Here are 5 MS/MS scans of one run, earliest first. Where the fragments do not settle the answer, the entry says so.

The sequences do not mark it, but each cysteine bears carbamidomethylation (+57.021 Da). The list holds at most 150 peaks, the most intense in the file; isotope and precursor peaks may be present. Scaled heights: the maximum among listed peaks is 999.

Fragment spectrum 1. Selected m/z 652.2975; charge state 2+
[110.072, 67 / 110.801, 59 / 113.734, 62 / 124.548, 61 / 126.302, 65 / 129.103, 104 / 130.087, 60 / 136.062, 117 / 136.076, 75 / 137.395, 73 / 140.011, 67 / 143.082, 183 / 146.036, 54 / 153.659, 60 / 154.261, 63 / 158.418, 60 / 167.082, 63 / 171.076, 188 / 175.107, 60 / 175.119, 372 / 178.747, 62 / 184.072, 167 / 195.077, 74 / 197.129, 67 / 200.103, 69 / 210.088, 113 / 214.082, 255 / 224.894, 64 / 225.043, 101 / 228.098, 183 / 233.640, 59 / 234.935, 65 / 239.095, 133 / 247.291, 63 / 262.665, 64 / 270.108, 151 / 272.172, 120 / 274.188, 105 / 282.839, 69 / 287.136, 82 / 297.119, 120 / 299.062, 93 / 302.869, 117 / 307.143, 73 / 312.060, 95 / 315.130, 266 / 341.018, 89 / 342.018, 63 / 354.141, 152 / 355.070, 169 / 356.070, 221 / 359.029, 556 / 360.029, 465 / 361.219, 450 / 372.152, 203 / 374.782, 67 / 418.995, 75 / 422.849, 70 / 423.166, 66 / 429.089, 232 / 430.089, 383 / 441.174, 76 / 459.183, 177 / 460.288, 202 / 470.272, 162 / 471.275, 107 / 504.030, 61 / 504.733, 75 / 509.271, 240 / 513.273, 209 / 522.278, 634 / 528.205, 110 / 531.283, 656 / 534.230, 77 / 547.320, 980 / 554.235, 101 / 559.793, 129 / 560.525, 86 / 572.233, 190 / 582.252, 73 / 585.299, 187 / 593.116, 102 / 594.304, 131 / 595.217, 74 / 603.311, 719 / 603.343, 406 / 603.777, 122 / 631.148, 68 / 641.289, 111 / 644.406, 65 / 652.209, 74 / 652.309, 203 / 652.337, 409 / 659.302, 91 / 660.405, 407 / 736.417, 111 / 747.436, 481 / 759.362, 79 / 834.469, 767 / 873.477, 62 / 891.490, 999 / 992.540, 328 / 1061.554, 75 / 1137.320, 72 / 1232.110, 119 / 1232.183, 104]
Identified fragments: y1 (175.119); y2 (274.188); y3 (361.219); y4 (460.288); y5 (547.320); y6 (660.405); y7 (747.436); y8 (834.469); y9 (891.490); y10 (992.540); b3 (312.060); y9-H2O (873.477); y11-H3PO4 (1061.554); y11-H3PO4²⁺ (531.283); y12-H3PO4²⁺ (559.793); b3-H3PO4 (214.082); b4-H3PO4 (315.130); b5-H3PO4 (372.152); b6-H3PO4 (459.183); b8-H3PO4 (659.302); prec-H3PO4²⁺ (603.311)
Candidates, best first:
1) SGS[Phospho]TGSSLSVSVR - almost certain, 98%
Precursor mass error: -0.9 ppm
Organism: Homo sapiens
Neutral mass: 1302.580 Da

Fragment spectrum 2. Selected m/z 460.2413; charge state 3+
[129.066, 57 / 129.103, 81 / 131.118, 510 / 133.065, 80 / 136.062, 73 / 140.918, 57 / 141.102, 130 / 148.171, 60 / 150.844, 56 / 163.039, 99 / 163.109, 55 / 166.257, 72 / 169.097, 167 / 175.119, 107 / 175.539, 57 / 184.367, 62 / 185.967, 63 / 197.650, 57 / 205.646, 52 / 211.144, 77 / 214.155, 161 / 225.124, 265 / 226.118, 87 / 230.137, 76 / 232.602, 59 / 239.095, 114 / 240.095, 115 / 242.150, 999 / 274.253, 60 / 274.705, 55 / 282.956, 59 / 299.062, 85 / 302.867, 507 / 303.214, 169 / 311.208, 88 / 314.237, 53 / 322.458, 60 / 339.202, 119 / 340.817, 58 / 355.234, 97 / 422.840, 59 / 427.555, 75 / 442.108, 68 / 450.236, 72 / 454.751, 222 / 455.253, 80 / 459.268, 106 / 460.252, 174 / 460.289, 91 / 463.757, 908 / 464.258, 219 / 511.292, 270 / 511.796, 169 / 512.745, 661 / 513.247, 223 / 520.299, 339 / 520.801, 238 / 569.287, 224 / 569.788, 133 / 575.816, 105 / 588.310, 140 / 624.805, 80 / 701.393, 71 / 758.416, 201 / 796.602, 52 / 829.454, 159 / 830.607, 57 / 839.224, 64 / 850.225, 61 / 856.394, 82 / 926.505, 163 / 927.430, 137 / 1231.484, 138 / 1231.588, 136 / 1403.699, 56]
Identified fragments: y1 (175.119); y2 (303.214); y7 (856.394); y8 (927.430); y9²⁺ (512.745); y10²⁺ (569.287); b2 (242.150); b3 (355.234); y4-H3PO4²⁺ (230.137); y5-H3PO4 (588.310); y6-H3PO4 (701.393); y7-H3PO4 (758.416); y8-H3PO4 (829.454); y9-H3PO4 (926.505); y9-H3PO4²⁺ (463.757); y10-H3PO4²⁺ (520.299); y11-NH3²⁺ (624.805); b2-NH3 (225.124); a2 (214.155); internal AG (129.066); internal PA-CO (141.102); internal PA (169.097); internal LP (211.144); internal PAG (226.118); internal QLP (339.202); y9-H3PO4²⁺ M+1 (464.258); y9²⁺ M+1 (513.247); y10-H3PO4²⁺ M+1 (520.801); y10²⁺ M+1 (569.788)
Candidates, best first:
1) LQLPAGLESS[Phospho]KR - about even, 55%
2) LQLPAGLES[Phospho]SKR - about even, 45%
The doubt is over which residue is modified.
Organism: Homo sapiens
Neutral mass: 1377.702 Da

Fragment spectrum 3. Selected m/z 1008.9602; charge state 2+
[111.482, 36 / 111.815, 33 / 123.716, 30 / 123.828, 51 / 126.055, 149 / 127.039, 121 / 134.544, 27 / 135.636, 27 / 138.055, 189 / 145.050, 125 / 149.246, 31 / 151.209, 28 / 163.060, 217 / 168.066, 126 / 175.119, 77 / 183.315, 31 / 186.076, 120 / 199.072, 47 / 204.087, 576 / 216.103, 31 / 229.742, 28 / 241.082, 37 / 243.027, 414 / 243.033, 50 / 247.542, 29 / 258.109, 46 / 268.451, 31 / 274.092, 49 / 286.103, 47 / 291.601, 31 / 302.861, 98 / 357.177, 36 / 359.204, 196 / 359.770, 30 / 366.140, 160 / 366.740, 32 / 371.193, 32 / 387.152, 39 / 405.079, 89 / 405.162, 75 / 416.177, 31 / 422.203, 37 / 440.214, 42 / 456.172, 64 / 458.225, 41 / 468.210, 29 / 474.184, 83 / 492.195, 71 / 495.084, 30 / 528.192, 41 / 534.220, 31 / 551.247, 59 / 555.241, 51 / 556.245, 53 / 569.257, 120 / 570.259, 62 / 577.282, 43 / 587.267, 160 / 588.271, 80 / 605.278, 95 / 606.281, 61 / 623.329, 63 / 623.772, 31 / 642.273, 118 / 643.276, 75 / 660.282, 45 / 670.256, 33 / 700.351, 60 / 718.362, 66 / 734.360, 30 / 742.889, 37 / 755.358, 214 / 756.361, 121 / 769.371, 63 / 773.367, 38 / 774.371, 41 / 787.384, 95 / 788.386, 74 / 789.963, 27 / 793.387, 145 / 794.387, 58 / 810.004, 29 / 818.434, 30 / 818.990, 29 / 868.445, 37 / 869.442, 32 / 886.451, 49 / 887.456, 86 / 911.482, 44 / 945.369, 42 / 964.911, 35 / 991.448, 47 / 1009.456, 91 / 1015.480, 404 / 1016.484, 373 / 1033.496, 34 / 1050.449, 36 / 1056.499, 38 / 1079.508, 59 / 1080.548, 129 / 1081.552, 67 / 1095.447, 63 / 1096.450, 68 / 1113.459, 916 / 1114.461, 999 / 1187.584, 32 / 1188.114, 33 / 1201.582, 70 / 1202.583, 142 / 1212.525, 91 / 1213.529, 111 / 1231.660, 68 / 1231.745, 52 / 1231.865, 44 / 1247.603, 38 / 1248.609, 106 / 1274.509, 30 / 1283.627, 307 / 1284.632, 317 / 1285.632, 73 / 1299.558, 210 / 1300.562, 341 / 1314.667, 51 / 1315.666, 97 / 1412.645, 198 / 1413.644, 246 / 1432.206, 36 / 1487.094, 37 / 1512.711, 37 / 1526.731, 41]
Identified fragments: y1 (175.119); y3 (359.204); y6 (670.256); y9 (945.369); y11 (1113.459); y12 (1212.525); y13 (1299.558); y14 (1412.645); b4 (405.162); b5 (492.195); b6 (605.278); b7 (718.362); y11-H3PO4 (1015.480); y11-H2O (1095.447); y13-H3PO4 (1201.582); y14-H3PO4 (1314.667); b3-H2O (258.109); b4-H2O (387.152); b5-H2O (474.184); b6-H2O (587.267); b7-H2O (700.351); b8-H2O (787.384); b9-H2O (886.451); a6 (577.282); b6-H2O M+1 (588.271); b6 M+1 (606.281); b8-H2O M+1 (788.386); y11-H3PO4 M+1 (1016.484); y11-H2O M+1 (1096.450); y11 M+1 (1114.461); y12 M+1 (1213.529); y14 M+1 (1413.644)
Candidates, best first:
1) TSSESIISVPASSTSGS[Phospho]PSR - more likely than not, 80%
2) TSSESIISVPASSTS[Phospho]GSPSR - less likely, 15%
The doubt is over which residue is modified.
Organism: Homo sapiens
Neutral mass: 2015.906 Da

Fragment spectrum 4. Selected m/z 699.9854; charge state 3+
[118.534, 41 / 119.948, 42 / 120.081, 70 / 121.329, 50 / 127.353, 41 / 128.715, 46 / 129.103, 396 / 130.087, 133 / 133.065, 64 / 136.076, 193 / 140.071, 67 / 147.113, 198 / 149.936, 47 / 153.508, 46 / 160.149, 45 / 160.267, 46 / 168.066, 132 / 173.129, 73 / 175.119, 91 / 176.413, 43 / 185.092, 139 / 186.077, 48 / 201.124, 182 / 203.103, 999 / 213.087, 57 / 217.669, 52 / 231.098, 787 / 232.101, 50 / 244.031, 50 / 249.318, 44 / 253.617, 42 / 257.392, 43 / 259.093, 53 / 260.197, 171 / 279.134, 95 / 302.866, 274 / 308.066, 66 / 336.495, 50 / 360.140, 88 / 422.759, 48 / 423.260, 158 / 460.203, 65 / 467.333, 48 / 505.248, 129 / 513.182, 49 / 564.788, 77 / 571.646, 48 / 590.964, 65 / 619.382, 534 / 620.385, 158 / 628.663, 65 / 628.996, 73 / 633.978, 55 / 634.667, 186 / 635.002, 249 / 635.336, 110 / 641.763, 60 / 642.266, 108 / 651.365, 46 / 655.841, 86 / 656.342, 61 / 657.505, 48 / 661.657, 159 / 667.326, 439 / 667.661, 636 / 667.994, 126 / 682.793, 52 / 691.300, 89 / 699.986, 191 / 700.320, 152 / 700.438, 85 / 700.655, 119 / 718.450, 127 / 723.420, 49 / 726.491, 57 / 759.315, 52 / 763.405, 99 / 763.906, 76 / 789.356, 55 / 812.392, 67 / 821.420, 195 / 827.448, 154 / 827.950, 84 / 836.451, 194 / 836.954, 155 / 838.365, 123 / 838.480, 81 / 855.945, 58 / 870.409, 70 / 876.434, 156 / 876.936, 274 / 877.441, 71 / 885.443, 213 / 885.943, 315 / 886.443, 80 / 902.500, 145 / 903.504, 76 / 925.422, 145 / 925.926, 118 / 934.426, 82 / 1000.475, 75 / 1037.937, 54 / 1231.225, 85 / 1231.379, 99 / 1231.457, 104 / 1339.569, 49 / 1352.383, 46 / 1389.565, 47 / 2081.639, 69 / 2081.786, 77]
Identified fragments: y1 (147.113); y2 (260.197); y3 (423.260); y5 (619.382); y6 (718.450); y8 (1000.475); y9²⁺ (564.788); y13²⁺ (812.392); y15²⁺ (934.426); b2 (231.098); b3 (360.140); y1-H2O (129.103); y1-NH3 (130.087); y8-H3PO4 (902.500); y11-H3PO4²⁺ (655.841); y13-H3PO4²⁺ (763.405); y15-H3PO4²⁺ (885.443); y15-H2O²⁺ (925.422); b2-H2O (213.087); b7-H3PO4 (759.315); b11-H3PO4²⁺ (641.763); b12-H3PO4²⁺ (691.300); b14-H3PO4²⁺ (789.356); a2 (203.103); prec-H3PO4³⁺ (667.326); prec³⁺ (699.986); internal EE (259.093); internal EDSK (460.203); imm(Y) (136.076); b2 M+1 (232.101); y5 M+1 (620.385); y11-H3PO4²⁺ M+1 (656.342); prec-H3PO4³⁺ M+1 (667.661); prec-H3PO4³⁺ M+2 (667.994); prec³⁺ M+1 (700.320); prec³⁺ M+2 (700.655); y13-H3PO4²⁺ M+1 (763.906); y15-H3PO4²⁺ M+1 (885.943); y15-H3PO4²⁺ M+2 (886.443); y8-H3PO4 M+1 (903.504); y15-H2O²⁺ M+1 (925.926)
Candidates, best first:
1) TEEDSKS[Phospho]IKS[Phospho]DVPVYLK - highly likely, 95%
Precursor mass error: +1.1 ppm
Organism: Homo sapiens
Neutral mass: 2096.934 Da

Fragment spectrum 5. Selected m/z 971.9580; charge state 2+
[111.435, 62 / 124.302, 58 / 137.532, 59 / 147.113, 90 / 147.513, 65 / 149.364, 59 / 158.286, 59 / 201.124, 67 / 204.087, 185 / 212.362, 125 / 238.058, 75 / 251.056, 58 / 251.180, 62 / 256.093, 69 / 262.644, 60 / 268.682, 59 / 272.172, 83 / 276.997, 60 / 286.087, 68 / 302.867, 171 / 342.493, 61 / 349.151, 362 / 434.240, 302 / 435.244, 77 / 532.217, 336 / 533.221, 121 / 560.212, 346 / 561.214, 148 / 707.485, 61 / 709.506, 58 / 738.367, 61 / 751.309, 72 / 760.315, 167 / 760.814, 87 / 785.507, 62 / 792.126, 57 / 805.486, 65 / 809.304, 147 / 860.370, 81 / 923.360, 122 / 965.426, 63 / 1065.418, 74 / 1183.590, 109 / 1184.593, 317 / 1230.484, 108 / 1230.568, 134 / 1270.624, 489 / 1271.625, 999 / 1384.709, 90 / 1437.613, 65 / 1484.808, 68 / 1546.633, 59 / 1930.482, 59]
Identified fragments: y2 (272.172); y7 (860.370); y10 (1183.590); y11 (1270.624); b5 (560.212); b4-H3PO4 (349.151); a5 (532.217); a5 M+1 (533.221); b5 M+1 (561.214)
Candidates, best first:
1) [Gln->pyro-Glu]-QAS[Phospho]PLISPLLNDQACPR - highly likely, 90%
Precursor mass error: -0.3 ppm
Organism: Homo sapiens
Neutral mass: 1941.901 Da

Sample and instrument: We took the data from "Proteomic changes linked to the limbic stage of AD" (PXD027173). The sample originates from Homo sapiens. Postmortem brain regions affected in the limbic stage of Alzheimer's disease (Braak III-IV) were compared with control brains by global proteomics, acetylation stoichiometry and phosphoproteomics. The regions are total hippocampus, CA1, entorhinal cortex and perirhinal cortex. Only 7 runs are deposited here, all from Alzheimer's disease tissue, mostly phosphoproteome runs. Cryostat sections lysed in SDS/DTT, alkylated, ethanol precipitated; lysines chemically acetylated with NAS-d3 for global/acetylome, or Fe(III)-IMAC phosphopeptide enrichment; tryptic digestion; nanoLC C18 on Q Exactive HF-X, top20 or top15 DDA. Conditions of this sample: material: brain tissue, entorhinal cortex; clinical group: Alzheimer's disease (Braak stage III-IV); extract: Fe(III)-IMAC phosphopeptide enrichment. Peptides were generated by digestion with trypsin. Fragmentation = HCD.